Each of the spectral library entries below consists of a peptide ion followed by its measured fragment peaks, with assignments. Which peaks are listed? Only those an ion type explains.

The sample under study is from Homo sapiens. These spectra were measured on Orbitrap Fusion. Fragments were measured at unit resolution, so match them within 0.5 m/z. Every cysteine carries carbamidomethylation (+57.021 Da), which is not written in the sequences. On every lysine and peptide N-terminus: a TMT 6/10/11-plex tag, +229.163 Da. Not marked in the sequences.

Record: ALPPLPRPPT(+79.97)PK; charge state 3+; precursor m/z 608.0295
301.2 (45) <b1>
376.2 (85) <y1>
386.2 (25) <a2>
414.2 (116) <b2>
415.2 (31) <b2 isotope>
473.3 (388) <y2>
474.3 (160) <y2 isotope>
488.0 (118) <b7++>
556.4 (21) <y3-H3PO4>
626.7 (1000) <b10-H3PO4++>
656.4 (214) <y9++>
Confidence: 0.99